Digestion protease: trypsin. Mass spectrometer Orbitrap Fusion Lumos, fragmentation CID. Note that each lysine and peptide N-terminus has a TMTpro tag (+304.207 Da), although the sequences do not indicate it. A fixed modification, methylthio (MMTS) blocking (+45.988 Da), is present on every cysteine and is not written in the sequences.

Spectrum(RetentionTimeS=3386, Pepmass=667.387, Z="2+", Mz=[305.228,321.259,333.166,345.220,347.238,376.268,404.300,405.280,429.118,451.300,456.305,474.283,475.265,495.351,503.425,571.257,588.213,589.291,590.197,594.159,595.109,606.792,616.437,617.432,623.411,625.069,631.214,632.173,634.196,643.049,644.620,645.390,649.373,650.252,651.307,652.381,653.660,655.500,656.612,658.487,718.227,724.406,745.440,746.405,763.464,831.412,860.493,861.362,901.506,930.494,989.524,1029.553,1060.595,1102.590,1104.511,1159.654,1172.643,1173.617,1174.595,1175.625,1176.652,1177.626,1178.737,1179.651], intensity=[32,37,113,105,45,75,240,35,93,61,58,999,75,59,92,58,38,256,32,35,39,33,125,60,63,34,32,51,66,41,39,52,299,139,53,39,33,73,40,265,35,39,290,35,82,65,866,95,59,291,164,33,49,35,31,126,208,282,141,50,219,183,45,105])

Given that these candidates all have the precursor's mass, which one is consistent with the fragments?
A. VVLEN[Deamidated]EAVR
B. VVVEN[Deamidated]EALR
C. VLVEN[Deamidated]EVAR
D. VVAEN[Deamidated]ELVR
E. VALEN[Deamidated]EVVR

The answer is VVLEN[Deamidated]EAVR, option A. Looking at matched b and y ions, we get 10 for A, 3 for B, 8 for C, 4 for D and 3 for E.

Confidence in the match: 99%
Marked peaks: y3 (345.220) | y4 (474.283) | y5 (589.291) | b3 (616.437) | b3 isotope (617.432) | y7 (831.412) | b5 (860.493) | y8 (930.494) | b6 (989.524) | b7 (1060.595) | b8 (1159.654)